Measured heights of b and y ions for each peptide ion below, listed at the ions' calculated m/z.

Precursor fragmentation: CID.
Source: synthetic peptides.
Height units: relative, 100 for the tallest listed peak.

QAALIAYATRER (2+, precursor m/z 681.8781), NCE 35
200.10=7 <b2>
271.14=31 <b3>
304.16=14 <y2>
384.22=21 <b4>
398.21=3 <y6++>
433.73=7 <y7++>
460.26=5 <y3>
490.27=12 <y8++>
497.31=9 <b5>
530.30=2 <b10++>
546.81=9 <y9++>
561.31=14 <y4>
568.35=7 <b6>
582.33=31 <y10++>
594.82=7 <b11++>
617.85=16 <y11++>
632.35=26 <y5>
731.41=3 <b7>
795.41=36 <y6>
802.45=5 <b8>
866.45=71 <y7>
979.53=28 <y8>
1059.59=16 <b10>
1092.62=9 <y9>
1163.65=7 <y10>
1188.64=100 <b11>

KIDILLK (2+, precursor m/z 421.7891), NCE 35
147.11=13 <y1>
242.19=4 <b2>
260.20=9 <y2>
357.21=9 <b3>
486.36=22 <y4>
583.38=9 <b5>
601.39=65 <y5>
696.47=30 <b6>
714.48=100 <y6>

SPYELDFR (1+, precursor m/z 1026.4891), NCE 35
322.19=100 <y2>
348.16=3 <b3>
437.21=3 <y3>
477.20=8 <b4>
550.30=19 <y4>
590.28=5 <b5>
679.34=8 <y5>
705.31=14 <b6>
842.40=41 <y6>
852.38=7 <b7>
939.46=4 <y7>

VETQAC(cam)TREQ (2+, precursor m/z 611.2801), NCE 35
229.12=20 <b2>
276.12=4 <y2>
330.17=7 <b3>
432.22=35 <y3>
458.22=11 <b4>
473.72=11 <b8++>
497.22=100 <y8++>
529.26=44 <b5>
533.27=47 <y4>
538.25=51 <b9++>
689.29=11 <b6>
693.30=64 <y5>
764.34=53 <y6>
790.34=13 <b7>
892.39=25 <y7>
946.44=38 <b8>
993.44=42 <y8>
1075.48=45 <b9>

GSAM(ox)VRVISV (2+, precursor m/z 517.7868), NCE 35
205.12=48 <y2>
318.20=6 <y3>
359.19=2 <b7++>
363.13=3 <b4>
410.24=3 <y7++>
415.73=28 <b8++>
417.27=3 <y4>
445.76=14 <y8++>
459.25=57 <b9++>
462.20=7 <b5>
573.37=13 <y5>
618.30=9 <b6>
672.44=7 <y6>
717.37=17 <b7>
819.48=4 <y7>
830.46=100 <b8>
917.49=7 <b9>

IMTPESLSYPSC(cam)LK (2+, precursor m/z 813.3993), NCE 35
245.13=4 <b2>
346.18=14 <b3>
507.26=3 <y4>
572.27=3 <b5>
604.31=57 <y5>
640.81=100 <y11++>
659.31=4 <b6>
691.34=87 <y12++>
756.86=6 <y13++>
767.38=26 <y6>
772.39=13 <b7>
854.41=35 <y7>
859.42=4 <b8>
967.49=10 <y8>
1022.49=14 <b9>
1054.52=13 <y9>
1183.57=5 <y10>
1280.62=66 <y11>
1381.67=21 <y12>
1479.69=5 <b13>

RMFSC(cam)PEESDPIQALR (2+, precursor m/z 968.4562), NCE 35
682.28=2 <b5>
697.44=100 <y6>
725.31=2 <b12++>
824.86=2 <b14++>
899.49=5 <y8>
908.38=4 <b7>
1028.54=3 <y9>
1037.42=6 <b8>
1239.48=91 <b10>
1254.63=3 <y11>
1449.61=2 <b12>
1761.79=3 <b15>

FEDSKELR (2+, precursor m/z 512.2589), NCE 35
175.12=5 <y1>
273.17=5 <y4++>
277.12=35 <b2>
288.20=100 <y2>
316.69=19 <y5++>
374.20=65 <y6++>
392.15=32 <b3>
417.25=30 <y3>
425.20=3 <b7++>
438.72=35 <y7++>
479.18=14 <b4>
545.34=16 <y4>
607.27=11 <b5>
632.37=49 <y5>
736.31=55 <b6>
747.40=86 <y6>
849.40=5 <b7>
876.44=5 <y7>

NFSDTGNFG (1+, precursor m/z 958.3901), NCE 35
464.18=2 <b4>
495.22=6 <y5>
565.23=7 <b5>
610.25=3 <y6>
622.25=9 <b6>
697.28=15 <y7>
736.29=23 <b7>
844.35=5 <y8>
883.36=100 <b8>

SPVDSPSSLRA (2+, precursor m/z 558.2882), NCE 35
185.09=11 <b2>
246.16=4 <y2>
284.16=18 <b3>
315.68=2 <y6++>
359.24=10 <y3>
399.19=44 <b4>
446.27=7 <y4>
466.25=14 <y9++>
486.22=46 <b5>
513.76=48 <b10++>
514.77=61 <y10++>
533.30=10 <y5>
630.36=100 <y6>
670.30=2 <b7>
717.39=64 <y7>
757.34=2 <b8>
832.42=89 <y8>
870.42=3 <b9>
931.48=26 <y9>

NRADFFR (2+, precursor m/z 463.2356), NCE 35
175.12=19 <y1>
271.15=9 <b2>
322.19=5 <y2>
342.19=2 <b3>
376.18=2 <b6++>
406.21=5 <y6++>
457.22=100 <b4>
469.26=92 <y3>
584.28=13 <y4>
604.28=19 <b5>
655.32=30 <y5>
751.35=36 <b6>

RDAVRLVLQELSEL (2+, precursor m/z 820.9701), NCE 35
272.14=16 <b2>
343.17=2 <b3>
348.18=2 <y3>
405.75=1 <b7++>
442.24=3 <b4>
462.29=3 <b8++>
526.32=9 <b9++>
590.84=49 <b10++>
598.34=5 <b5>
600.35=1 <y10++>
647.39=17 <b11++>
649.89=1 <y11++>
685.41=3 <y12++>
690.90=12 <b12++>
711.43=2 <b6>
718.36=2 <y6>
742.92=3 <y13++>
755.42=100 <b13++>
810.49=3 <b7>
923.58=4 <b8>
1043.60=2 <y9>
1199.70=2 <y10>
1298.77=4 <y11>
1369.80=39 <y12>
1484.83=6 <y13>

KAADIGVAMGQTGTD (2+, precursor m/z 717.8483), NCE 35
235.09=1 <y2>
271.18=6 <b3>
292.11=4 <y3>
328.19=1 <b7++>
386.20=7 <b4>
393.16=7 <y4>
457.74=2 <b10++>
499.29=22 <b5>
521.22=5 <y5>
521.77=3 <b11++>
572.29=7 <b12++>
578.24=22 <y6>
600.81=10 <b13++>
651.33=22 <b14++>
655.38=65 <b7>
709.28=100 <y7>
726.41=9 <b8>
780.32=56 <y8>
857.45=29 <b9>
879.39=5 <y9>
914.48=5 <b10>
936.41=24 <y10>
1042.54=19 <b11>
1049.49=7 <y11>
1143.58=9 <b12>
1164.52=5 <y12>
1200.60=3 <b13>
1235.56=3 <y13>